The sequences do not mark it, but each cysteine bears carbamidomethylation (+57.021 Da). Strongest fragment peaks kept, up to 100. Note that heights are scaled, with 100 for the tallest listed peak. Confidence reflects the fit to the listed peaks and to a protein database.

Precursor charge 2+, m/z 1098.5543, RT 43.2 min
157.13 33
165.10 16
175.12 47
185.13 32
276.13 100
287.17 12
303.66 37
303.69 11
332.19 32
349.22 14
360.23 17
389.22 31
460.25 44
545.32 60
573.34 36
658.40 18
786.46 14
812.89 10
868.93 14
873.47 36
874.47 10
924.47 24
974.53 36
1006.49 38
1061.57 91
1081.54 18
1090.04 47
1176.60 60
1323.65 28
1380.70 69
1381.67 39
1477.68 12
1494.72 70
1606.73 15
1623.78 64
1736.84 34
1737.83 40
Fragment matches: y1 175.12, y3 360.23, y5 545.32, y6 658.40, y8 786.46, y9 873.47, y10 974.53, y11 1061.57, y12 1176.60, y13 1323.65, y14 1380.70, y15 1494.72, y16 1623.78, y17 1736.84, y17++ 868.93, y19++ 1006.49, b2 185.13, b3 332.19, b4 460.25, b5 573.34, y15-NH3 1477.68, y16-NH3 1606.73, a2 157.13, precursor-NH3++ 1090.04, FQ internal 276.13, IFQ internal 389.22, y17 isotope 1737.83
Assignment: AIFQLENGFDSTSGALGQGKR (prob. 99%)
Elemental formula: C95H150N28O32
Mass error: -1.4 ppm
Source protein: Porin (JAO13_04185, A0A8I1AM16)
Neutral mass: 2195.094 Da

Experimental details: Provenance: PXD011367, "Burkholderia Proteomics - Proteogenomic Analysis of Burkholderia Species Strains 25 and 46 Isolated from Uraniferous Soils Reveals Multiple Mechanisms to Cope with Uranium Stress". The sample was sourced from Burkholderia sp. H5.7(2011). The sample: strain: SRS-46; genome: SAMN08567954; material: cells; treatment: uranyl nitrate; dose: 1000 µM uranium; time: 1 day; medium: 4 M medium with 0.04% yeast extract. enzyme=trypsin. The data come from Q Exactive.